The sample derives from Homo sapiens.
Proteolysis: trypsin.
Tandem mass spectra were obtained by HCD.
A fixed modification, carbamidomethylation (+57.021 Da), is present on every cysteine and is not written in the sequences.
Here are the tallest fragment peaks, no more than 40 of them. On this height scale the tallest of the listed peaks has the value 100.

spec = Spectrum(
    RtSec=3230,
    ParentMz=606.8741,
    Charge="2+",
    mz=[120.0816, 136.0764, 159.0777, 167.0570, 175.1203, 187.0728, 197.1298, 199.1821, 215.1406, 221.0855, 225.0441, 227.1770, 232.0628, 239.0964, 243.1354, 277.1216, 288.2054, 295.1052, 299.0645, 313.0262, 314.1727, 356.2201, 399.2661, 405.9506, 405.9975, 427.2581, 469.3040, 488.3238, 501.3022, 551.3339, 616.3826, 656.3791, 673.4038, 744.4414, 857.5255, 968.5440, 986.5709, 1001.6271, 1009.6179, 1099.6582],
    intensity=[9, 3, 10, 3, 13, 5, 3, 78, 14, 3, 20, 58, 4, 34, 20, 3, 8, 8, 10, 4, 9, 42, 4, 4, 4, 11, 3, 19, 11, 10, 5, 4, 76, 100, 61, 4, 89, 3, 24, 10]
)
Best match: LLELAGQSLLR [near certain]
PTMs: none
Chemical formula: C54H97N15O16
Intensity explained: 77%
Cleavages seen: 9 of 10
Residues whose order the peaks leave open: S8-L9
Annotated peaks: 175.1203 y1 +R; 288.2054 y2 +L; 488.3238 y4 +SL; 616.3826 y5 +Q; 673.4038 y6 +G; 744.4414 y7 +A; 857.5255 y8 +L; 986.5709 y9 +E; 1099.6582 y10 +L; 227.1770 b2 +LL; 356.2201 b3 +E; 469.3040 b4 +L; 656.3791 y6-NH3; 199.1821 a2; 215.1406 internal-LE-CO; 243.1354 internal-LE; 314.1727 internal-ELA; 427.2581 internal-LELA